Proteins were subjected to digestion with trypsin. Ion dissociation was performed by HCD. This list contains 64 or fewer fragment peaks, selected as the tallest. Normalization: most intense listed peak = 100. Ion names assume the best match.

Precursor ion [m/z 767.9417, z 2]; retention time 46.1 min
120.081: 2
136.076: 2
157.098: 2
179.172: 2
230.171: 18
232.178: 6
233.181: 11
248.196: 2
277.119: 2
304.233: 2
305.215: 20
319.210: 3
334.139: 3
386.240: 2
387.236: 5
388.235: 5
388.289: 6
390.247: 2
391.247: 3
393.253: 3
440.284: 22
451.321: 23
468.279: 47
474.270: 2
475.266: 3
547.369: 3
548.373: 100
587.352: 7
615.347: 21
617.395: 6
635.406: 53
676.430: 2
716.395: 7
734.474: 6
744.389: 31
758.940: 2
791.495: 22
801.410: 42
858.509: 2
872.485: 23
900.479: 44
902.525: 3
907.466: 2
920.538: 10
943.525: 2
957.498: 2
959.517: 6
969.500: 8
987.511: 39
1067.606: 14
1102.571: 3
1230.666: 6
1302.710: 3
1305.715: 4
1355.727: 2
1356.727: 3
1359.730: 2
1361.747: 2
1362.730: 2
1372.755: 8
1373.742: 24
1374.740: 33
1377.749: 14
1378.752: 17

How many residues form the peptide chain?
It contains 8 residues.

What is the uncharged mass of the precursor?
Mass (neutral) 1533.869 Da, computed as (m/z − 1.00728) × 2.

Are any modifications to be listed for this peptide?
Yes. What should be reported: a TMTpro tag on the N-terminus and a TMTpro tag on K8.

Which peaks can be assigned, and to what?
548.373 is y(2); 635.406 is y(3); 468.279 is b(1); 900.479 is b(5); 801.410 is b(4); 987.511 is b(6); 744.389 is b(3); 451.321 is y(1); 872.485 is a(5); 440.284 is a(1); 791.495 is y(5); 615.347 is b(2); 305.215 is intact tag; 1067.606 is y(7); 920.538 is y(6); 969.500 is b(6)-H2O; 587.352 is a(2); 716.395 is a(3); 734.474 is y(4); 617.395 is y(3)-H2O; 959.517 is a(6); 902.525 is y(6)-H2O; 334.139 is internal FEG; 277.119 is internal FE; 136.076 is imm(Y); 120.081 is imm(F); 758.940 is precursor-H2O^2; 157.098 is internal GV

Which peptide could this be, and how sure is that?
[TMTpro]-YFEGVSPK[TMTpro]
Confidence in the match: 99%